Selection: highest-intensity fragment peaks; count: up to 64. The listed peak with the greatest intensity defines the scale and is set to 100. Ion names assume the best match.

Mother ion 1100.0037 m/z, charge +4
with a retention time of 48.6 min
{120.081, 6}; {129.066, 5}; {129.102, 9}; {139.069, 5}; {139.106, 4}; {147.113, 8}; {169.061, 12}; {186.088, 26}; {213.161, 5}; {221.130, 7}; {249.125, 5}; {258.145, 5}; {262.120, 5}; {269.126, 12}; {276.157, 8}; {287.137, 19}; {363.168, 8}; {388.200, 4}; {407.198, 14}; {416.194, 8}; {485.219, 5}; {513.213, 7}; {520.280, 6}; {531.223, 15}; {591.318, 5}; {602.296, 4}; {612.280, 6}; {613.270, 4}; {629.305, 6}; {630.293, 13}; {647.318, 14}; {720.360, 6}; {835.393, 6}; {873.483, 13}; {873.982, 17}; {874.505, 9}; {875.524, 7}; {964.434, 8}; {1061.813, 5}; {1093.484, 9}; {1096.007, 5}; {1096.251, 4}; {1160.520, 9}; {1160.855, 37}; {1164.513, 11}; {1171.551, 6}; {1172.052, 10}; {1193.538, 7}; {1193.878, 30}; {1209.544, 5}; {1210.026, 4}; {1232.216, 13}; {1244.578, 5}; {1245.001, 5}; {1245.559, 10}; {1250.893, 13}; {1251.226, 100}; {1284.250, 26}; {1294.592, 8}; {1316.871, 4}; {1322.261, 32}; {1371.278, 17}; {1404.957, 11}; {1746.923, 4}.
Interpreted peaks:
ion	m/z
y1 +K	147.113
y2 +E	276.157
y3 +M	407.198
y4 +L	520.280
y5 +A	591.318
y6 +E	720.360
y7 +D	835.393
y8 +E	964.434
y9 +E	1093.484
y10 +A	1164.513
y20 2+	1171.551
y29 3+	1160.520
y30 3+ +V	1193.538
y32 3+ +GD	1250.893
b2 +GQ	186.088
b3 +T	287.137
b6 +FNV	647.318
y1-H2O	129.102
y2-H2O	258.145
y11-H2O	1245.559
b2-NH3	169.061
b3-H2O	269.126
b4-H2O	416.194
b5-NH3	531.223
b6-H2O	629.305
b6-NH3	630.293
internal-TFN	363.168
F immonium	120.081
y20 2+ 13C	1172.052
y30 3+ 13C	1193.878
Putative peptide: GQTFNVGDVPAEYRDQYDAMRFEMIEAVAEEDEALMEK
Conf.: 0.90
Modifications: none; Elemental formula: C189H286N48O67S3; Calculated mass: 4395.9610 Da; Mass error: +5.6 ppm; Matched intensity: 44%; Bonds covered: 16 of 37; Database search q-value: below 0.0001; Protein match: Elongation factor G (fusA, Q72CI3)

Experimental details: Species in the dataset: Nitratidesulfovibrio vulgaris str. Hildenborough and Methanococcus maripaludis S2. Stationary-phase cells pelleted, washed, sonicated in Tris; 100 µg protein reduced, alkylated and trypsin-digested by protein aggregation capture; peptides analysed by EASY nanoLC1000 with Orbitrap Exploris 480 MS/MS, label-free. Experimental condition: material: whole cells; medium: CCMA medium, anaerobic, 37 °C; time: stationary phase. Peptides were produced with trypsin as the protease. Precursors were fragmented using HCD; instrument: Orbitrap Exploris 480.